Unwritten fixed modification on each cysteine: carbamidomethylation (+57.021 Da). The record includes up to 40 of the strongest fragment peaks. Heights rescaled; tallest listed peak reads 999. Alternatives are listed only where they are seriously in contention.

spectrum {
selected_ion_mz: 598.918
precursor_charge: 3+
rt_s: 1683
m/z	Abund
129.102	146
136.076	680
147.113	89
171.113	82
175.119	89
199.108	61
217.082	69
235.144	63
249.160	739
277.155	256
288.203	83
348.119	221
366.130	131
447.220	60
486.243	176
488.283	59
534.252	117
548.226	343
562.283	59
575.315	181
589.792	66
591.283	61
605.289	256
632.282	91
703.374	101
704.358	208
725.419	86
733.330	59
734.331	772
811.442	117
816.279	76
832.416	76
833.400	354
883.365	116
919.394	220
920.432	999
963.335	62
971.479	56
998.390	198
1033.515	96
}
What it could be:
  HEYDDSSEEQSAEIR [probable, 90%]
Mods: none; Calculated mass: 1793.7340 Da; Matched intensity: 18%; Cleavages seen: 6 of 14; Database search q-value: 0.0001; Species: Mus musculus; Order not shown by the fragments: H1-E8, A12-E13
Peak identities:
* 136.076 = Y immonium
* 175.119 = y1
* 288.203 = y2
* 488.283 = y4
* 575.315 = y5
* 703.374 = y6
* 816.279 = b7-H2O
* 832.416 = y7
* 963.335 = b8
Probably co-isolated: YLSEVASGENK (2+), giving y1 147.113, b2 277.155, y4 447.220, y5 534.252, y6 605.289, y7 704.358, y8 833.400, y9 920.432, y10 1033.515

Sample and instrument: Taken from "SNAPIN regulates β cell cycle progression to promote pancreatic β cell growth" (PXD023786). The sample material stems from Mus musculus. The protein sample was treated with trypsin for digestion. Recorded with HCD fragmentation (instrument: Orbitrap Fusion Lumos).